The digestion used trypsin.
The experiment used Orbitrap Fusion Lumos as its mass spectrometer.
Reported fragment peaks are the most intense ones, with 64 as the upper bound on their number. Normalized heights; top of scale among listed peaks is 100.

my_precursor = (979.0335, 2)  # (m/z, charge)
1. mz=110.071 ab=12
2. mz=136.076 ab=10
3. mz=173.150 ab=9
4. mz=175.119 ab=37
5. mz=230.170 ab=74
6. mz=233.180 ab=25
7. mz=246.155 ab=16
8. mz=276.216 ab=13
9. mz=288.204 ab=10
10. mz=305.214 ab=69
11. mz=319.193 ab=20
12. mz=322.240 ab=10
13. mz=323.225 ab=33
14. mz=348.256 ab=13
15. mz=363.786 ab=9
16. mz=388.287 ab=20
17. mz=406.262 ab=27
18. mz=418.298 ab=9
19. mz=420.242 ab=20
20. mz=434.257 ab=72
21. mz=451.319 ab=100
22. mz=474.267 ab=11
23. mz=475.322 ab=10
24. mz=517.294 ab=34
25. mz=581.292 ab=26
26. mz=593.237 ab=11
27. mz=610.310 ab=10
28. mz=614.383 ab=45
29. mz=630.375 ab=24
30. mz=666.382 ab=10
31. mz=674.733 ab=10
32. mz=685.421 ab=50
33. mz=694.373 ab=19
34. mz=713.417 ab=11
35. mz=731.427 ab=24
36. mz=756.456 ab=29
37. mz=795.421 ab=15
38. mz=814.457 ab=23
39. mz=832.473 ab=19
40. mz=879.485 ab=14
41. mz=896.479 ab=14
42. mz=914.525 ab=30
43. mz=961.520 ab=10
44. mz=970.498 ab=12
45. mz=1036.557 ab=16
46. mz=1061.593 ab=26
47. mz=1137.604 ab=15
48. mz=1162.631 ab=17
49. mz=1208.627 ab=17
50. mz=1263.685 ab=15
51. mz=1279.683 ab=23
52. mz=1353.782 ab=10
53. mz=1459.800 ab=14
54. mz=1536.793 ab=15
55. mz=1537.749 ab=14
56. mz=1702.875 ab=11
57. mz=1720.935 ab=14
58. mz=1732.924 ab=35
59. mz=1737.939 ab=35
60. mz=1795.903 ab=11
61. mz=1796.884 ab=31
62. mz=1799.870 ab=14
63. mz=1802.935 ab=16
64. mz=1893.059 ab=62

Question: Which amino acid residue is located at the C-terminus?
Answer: Residue: lysine (K).

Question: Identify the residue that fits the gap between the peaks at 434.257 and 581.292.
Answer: The gap is 147.035, which matches methionine (M) with oxidation, residue mass 147.035.

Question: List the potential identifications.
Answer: [TMTpro]-EM[Oxidation]LTTFGTAAYK[TMTpro]
Match confidence: 0.99
Other possibilities: none

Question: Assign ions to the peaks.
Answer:
136.076 → immonium Y
305.214 → tag ion
406.262 → a1
434.257 → b1
451.319 → y1
517.294 → b2-CH4SO
581.292 → b2
614.383 → y2
630.375 → b3-CH4SO
666.382 → a3
685.421 → y3
694.373 → b3
731.427 → b4-CH4SO
756.456 → y4
795.421 → b4
832.473 → b5-CH4SO
896.479 → b5
914.525 → y6
1036.557 → b7-CH4SO
1061.593 → y7
1137.604 → b8-CH4SO
1162.631 → y8
1263.685 → y9
1279.683 → b10-CH4SO
1459.800 → y11-CH4SO

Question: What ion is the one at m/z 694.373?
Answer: The ion at m/z 694.373 is b3, corresponding to the first 3 residues (EML), charge 1+.

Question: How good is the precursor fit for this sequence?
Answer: A theoretical m/z of 979.0334 puts the error at +0.1 ppm.

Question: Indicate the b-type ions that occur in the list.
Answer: b1, b2, b3, b4 and b5.